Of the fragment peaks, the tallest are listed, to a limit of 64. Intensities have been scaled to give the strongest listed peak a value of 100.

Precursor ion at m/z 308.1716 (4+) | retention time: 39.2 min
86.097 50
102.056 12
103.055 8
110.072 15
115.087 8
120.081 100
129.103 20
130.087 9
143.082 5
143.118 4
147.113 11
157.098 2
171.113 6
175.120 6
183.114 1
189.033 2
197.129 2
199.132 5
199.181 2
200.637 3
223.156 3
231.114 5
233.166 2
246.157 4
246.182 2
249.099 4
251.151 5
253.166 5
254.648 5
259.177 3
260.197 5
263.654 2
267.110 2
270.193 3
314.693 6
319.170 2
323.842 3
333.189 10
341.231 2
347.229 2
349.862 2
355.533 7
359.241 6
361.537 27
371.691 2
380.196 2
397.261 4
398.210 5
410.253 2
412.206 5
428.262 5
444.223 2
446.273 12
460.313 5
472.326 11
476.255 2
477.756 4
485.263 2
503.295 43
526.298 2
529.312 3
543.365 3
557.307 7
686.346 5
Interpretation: FLRASEEHLK
P(correct): 0.99
PTMs: none; Chemical formula: C55H88N16O16; Monoisotopic mass: 1228.6564 Da; Intensity explained: 60%; Backbone bonds with an ion: 7 of 9; Order taken from the database: R3-A4, S5-E6
Peak identities:
120.081  immonium F
86.097  immonium L/I
361.537  y9 3+
129.103  y1-H2O
110.072  immonium H
102.056  immonium E
147.113  y1
130.087  y1-NH3
428.262  internal-LRAS
260.197  y2
254.648  y4-H2O 2+
251.151  internal-HL
199.132  y3 2+
397.261  y3
249.099  internal-EH-H2O
323.842  y8 3+
270.193  internal-LR
223.156  internal-HL-CO
526.298  y4
380.196  internal-EHL
233.166  a2
476.255  y8-H2O 2+
485.263  y8 2+
263.654  y4 2+
341.231  internal-LRA
267.110  internal-EH
371.691  y6 2+
444.223  internal-RASE
319.170  y5-H2O 2+

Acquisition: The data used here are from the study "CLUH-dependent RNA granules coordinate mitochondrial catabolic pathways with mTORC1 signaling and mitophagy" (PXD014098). The sample material stems from Mus musculus. Cleaved with trypsin. MS/MS on Q Exactive, fragmentation by HCD.